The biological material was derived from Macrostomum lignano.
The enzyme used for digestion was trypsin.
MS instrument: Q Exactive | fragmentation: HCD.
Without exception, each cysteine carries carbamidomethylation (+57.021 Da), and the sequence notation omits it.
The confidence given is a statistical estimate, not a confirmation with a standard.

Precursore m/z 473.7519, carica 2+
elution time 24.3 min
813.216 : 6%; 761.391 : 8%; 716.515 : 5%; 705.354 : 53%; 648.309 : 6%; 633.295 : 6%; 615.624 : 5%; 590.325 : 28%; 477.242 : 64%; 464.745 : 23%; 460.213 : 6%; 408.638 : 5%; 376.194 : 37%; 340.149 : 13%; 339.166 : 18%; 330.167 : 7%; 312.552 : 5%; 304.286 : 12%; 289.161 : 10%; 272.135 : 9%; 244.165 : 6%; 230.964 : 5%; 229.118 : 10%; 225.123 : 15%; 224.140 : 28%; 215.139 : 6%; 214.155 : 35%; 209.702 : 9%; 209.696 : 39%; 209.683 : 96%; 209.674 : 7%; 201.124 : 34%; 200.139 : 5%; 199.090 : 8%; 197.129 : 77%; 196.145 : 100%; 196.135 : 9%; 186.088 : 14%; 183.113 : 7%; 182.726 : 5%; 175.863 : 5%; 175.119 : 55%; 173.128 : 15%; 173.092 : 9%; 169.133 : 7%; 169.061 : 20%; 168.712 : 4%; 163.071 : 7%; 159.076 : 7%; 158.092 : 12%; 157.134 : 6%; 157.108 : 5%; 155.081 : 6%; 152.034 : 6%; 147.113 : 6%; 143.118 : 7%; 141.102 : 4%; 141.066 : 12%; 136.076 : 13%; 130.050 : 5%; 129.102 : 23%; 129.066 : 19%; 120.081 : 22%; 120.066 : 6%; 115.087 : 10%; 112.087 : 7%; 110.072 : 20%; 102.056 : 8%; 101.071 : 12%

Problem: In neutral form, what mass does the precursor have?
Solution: The expression (m/z − 1.00728) × 2 evaluates to 945.489 Da.

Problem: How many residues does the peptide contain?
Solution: The peptide is 8 residues long.

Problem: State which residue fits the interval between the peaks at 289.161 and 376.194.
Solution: It works out to 87.033, which fits serine (S) (residue mass 87.032).

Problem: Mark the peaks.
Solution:
101.071 → a1+
112.087 → R-NH3 immonium
157.108 → y1-H2O+
158.092 → y1-NH3+
175.119 → y1+
214.155 → a2+
224.140 → b2-H2O+
225.123 → b2-NH3+
272.135 → y2-NH3+
289.161 → y2+
330.167 → int. DLT
339.166 → b3-H2O+
340.149 → b3-NH3+
376.194 → y3+
460.213 → y4-NH3+
464.745 → prec-H2O++
477.242 → y4+
590.325 → y5+
705.354 → y6+

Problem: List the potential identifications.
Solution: QLDLTSNR, 99%

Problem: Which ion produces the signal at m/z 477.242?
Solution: The peak at m/z 477.242 is y4+: the last 4 residues (TSNR), charge 1+.

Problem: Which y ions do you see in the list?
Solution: y1, y2, y3, y4, y5 and y6.